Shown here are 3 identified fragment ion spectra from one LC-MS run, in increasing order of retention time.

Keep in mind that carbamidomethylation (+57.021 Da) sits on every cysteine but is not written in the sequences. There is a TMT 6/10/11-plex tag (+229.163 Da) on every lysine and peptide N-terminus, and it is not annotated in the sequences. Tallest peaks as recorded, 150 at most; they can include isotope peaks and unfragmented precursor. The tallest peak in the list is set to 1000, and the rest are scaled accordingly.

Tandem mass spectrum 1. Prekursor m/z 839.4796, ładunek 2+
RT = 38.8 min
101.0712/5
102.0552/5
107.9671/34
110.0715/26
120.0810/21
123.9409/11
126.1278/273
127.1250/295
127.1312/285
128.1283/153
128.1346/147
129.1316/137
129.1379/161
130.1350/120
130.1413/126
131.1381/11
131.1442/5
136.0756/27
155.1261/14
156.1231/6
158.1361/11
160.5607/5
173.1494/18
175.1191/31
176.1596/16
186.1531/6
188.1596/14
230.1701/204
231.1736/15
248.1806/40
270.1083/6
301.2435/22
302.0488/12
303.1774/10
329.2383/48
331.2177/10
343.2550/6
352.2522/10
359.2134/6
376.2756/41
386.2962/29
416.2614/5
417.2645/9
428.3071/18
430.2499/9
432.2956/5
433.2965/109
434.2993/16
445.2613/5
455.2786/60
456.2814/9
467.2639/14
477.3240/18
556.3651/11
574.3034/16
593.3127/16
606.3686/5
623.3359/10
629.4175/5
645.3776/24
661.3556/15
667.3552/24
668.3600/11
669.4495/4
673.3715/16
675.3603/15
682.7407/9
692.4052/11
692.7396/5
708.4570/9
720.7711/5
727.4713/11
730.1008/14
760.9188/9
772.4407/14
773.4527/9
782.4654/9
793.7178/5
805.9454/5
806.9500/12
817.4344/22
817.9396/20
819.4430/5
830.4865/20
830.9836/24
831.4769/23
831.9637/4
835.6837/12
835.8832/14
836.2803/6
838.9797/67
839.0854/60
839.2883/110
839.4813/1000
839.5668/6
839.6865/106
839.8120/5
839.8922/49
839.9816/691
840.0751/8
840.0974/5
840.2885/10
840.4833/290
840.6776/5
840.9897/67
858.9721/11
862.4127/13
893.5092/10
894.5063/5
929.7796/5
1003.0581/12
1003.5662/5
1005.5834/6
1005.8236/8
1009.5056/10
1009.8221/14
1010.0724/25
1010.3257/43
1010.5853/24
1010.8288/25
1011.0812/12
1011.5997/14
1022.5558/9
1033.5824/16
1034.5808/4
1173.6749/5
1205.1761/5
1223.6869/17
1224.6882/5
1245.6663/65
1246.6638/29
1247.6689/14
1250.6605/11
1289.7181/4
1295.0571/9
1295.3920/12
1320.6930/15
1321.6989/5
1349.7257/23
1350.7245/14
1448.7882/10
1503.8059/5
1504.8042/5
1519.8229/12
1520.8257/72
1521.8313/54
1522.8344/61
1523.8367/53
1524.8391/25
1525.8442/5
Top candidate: VVQLNVEPDGK + a sodium ion in place of a proton (+21.982 Da) (site open)
Conf.: probable
Could also be: none found
Peak labels:
m/z 101.0712: immonium Q
m/z 126.1278: tag reporter
m/z 127.1250: tag reporter
m/z 127.1312: tag reporter
m/z 128.1283: tag reporter
m/z 128.1346: tag reporter
m/z 129.1316: tag reporter
m/z 129.1379: tag reporter
m/z 130.1350: tag reporter
m/z 130.1413: tag reporter
m/z 131.1381: tag reporter
m/z 131.1442: tag reporter
m/z 230.1701: whole tag
m/z 231.1736: whole tag isotope
m/z 270.1083: int PDG
m/z 301.2435: a1
m/z 329.2383: b1
m/z 376.2756: y1
m/z 428.3071: b2
m/z 433.2965: y2
m/z 434.2993: y2 isotope
m/z 556.3651: b3
m/z 645.3776: y4
m/z 669.4495: b4
m/z 675.3603: y10++
m/z 839.4813: parent++
m/z 1005.5834: a7
m/z 1009.5056: y7
m/z 1033.5824: b7
m/z 1034.5808: b7 isotope
m/z 1245.6663: b9
m/z 1246.6638: b9 isotope
m/z 1247.6689: b9 2nd isotope
m/z 1250.6605: y9
m/z 1349.7257: y10
m/z 1350.7245: y10 isotope

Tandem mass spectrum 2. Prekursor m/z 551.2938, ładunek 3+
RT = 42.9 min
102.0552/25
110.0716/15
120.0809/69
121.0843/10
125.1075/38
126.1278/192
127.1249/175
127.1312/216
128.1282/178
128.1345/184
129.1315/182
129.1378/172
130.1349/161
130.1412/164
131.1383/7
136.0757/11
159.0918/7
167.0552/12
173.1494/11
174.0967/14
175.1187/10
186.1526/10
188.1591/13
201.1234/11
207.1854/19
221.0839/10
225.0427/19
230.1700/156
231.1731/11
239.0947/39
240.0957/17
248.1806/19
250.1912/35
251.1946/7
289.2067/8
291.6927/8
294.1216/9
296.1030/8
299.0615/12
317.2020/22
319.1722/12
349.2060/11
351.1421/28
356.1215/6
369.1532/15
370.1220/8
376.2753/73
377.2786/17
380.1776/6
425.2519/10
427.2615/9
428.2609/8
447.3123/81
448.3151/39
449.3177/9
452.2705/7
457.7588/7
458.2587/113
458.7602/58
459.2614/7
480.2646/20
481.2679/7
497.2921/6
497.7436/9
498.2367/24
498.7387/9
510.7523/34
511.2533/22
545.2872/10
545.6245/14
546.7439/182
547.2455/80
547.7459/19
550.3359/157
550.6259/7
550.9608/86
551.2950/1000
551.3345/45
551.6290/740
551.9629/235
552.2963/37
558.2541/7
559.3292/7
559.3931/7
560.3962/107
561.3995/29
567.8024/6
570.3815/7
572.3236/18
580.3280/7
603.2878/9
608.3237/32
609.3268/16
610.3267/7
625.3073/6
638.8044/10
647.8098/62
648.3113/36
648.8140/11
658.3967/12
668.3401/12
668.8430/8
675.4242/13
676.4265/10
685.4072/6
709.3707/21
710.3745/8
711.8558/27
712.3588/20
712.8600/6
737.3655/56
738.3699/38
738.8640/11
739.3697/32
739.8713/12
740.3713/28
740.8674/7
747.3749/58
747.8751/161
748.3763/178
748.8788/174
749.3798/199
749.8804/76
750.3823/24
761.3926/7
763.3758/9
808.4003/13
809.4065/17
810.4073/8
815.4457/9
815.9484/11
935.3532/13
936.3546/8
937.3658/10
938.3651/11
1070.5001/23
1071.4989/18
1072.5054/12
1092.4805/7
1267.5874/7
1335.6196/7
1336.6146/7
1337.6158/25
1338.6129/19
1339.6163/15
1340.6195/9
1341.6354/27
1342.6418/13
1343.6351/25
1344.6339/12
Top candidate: SYQEAFDIAK plus a sodium ion in place of a proton (+21.982 Da), site not determined
Conf.: probable
Could also be: none found
Peak labels:
m/z 102.0552: immonium E
m/z 120.0809: immonium F
m/z 121.0843: immonium F isotope
m/z 126.1278: tag reporter
m/z 127.1249: tag reporter
m/z 127.1312: tag reporter
m/z 128.1282: tag reporter
m/z 128.1345: tag reporter
m/z 129.1315: tag reporter
m/z 129.1378: tag reporter
m/z 130.1349: tag reporter
m/z 130.1412: tag reporter
m/z 131.1383: tag reporter
m/z 136.0757: immonium Y
m/z 230.1700: whole tag
m/z 231.1731: whole tag isotope
m/z 289.2067: a1
m/z 317.2020: b1
m/z 349.2060: y4++
m/z 356.1215: int AFD[+21.9819]
m/z 376.2753: y1
m/z 377.2786: y1 isotope
m/z 447.3123: y2
m/z 448.3151: y2 isotope
m/z 449.3177: y2 2nd isotope
m/z 452.2705: a2
m/z 458.2587: y6++
m/z 458.7602: y6++ isotope
m/z 459.2614: y6++ 2nd isotope
m/z 480.2646: b2
m/z 481.2679: b2 isotope
m/z 545.2872: parent-H2O+++
m/z 545.6245: parent-NH3+++
m/z 551.2950: parent+++
m/z 551.6290: parent+++ isotope
m/z 551.9629: parent+++ 2nd isotope
m/z 552.2963: parent+++ 3rd isotope
m/z 560.3962: y3
m/z 561.3995: y3 isotope
m/z 580.3280: a3
m/z 608.3237: b3
m/z 609.3268: b3 isotope
m/z 610.3267: b3 2nd isotope
m/z 668.3401: y9++
m/z 668.8430: y9++ isotope
m/z 709.3707: a4
m/z 710.3745: a4 isotope
m/z 737.3655: b4
m/z 738.3699: b4 isotope
m/z 739.3697: b4 2nd isotope
m/z 740.3713: b4 3rd isotope
m/z 808.4003: b5
m/z 1092.4805: b7

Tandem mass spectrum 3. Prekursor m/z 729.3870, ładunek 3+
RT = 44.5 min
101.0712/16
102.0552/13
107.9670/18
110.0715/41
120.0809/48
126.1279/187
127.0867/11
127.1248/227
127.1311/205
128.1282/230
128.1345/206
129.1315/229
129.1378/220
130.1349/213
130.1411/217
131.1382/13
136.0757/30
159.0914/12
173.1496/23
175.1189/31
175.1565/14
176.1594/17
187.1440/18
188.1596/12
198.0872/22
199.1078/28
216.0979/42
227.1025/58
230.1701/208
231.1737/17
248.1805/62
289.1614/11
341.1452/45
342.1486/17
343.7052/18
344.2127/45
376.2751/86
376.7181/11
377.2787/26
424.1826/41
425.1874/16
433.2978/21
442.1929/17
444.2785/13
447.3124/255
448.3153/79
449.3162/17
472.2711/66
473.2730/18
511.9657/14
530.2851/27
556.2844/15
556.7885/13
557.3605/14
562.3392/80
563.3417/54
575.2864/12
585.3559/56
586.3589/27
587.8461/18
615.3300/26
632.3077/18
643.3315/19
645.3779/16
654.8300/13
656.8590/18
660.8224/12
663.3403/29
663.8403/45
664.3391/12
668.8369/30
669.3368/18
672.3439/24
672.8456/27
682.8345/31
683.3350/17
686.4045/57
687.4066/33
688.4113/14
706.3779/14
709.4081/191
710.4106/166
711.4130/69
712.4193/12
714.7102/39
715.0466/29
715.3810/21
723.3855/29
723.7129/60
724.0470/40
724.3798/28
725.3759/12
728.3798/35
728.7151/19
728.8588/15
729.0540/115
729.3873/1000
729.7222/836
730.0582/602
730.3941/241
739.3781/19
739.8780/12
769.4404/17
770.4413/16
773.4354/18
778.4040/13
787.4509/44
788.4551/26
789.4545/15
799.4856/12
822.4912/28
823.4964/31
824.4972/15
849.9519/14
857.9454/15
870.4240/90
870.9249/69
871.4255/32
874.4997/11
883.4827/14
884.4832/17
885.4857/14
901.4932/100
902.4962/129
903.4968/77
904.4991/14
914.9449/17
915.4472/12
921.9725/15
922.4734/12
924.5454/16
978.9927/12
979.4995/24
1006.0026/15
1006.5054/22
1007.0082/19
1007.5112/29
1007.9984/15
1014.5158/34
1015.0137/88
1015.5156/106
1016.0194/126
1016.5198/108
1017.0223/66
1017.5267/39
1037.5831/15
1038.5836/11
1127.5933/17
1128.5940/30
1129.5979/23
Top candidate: NQLTTNPENTIFDAK with a sodium ion in place of a proton (+21.982 Da) (unlocalised)
Conf.: probable
Could also be: none found
Peak labels:
m/z 101.0712: immonium Q
m/z 120.0809: immonium F
m/z 126.1279: tag reporter
m/z 127.1248: tag reporter
m/z 127.1311: tag reporter
m/z 128.1282: tag reporter
m/z 128.1345: tag reporter
m/z 129.1315: tag reporter
m/z 129.1378: tag reporter
m/z 130.1349: tag reporter
m/z 130.1411: tag reporter
m/z 131.1382: tag reporter
m/z 230.1701: whole tag
m/z 231.1737: whole tag isotope
m/z 344.2127: b1
m/z 376.2751: y1
m/z 377.2787: y1 isotope
m/z 444.2785: a2
m/z 447.3124: y2
m/z 448.3153: y2 isotope
m/z 449.3162: y2 2nd isotope
m/z 472.2711: b2
m/z 473.2730: b2 isotope
m/z 557.3605: a3
m/z 562.3392: y3
m/z 563.3417: y3 isotope
m/z 585.3559: b3
m/z 586.3589: b3 isotope
m/z 643.3315: y9++
m/z 686.4045: b4
m/z 687.4066: b4 isotope
m/z 688.4113: b4 2nd isotope
m/z 709.4081: y4
m/z 710.4106: y4 isotope
m/z 711.4130: y4 2nd isotope
m/z 712.4193: y4 3rd isotope
m/z 723.3855: parent-H2O+++
m/z 723.7129: parent-NH3+++
m/z 724.0470: parent-NH3+++ isotope
m/z 724.3798: parent-NH3+++ 2nd isotope
m/z 729.3873: parent+++
m/z 729.7222: parent+++ isotope
m/z 730.0582: parent+++ 2nd isotope
m/z 730.3941: parent+++ 3rd isotope
m/z 769.4404: b5-H2O
m/z 770.4413: b5-H2O isotope
m/z 787.4509: b5
m/z 788.4551: b5 isotope
m/z 789.4545: b5 2nd isotope
m/z 822.4912: y5
m/z 857.9454: y13++
m/z 883.4827: b6-H2O
m/z 901.4932: b6
m/z 921.9725: y14++
m/z 922.4734: y14++ isotope
m/z 1037.5831: y7
m/z 1038.5836: y7 isotope

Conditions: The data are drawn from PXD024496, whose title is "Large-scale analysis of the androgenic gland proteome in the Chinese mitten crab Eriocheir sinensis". Species of origin: Eriocheir sinensis. Proteome profiling of the androgenic gland of the Chinese mitten crab, part of a genome project that combined multiple omics to study sexual development. Androgenic gland samples from three crabs were analysed with no experimental groups. Sample details: material: androgenic gland. Digest: trypsin. Measured on Q Exactive HF (HCD).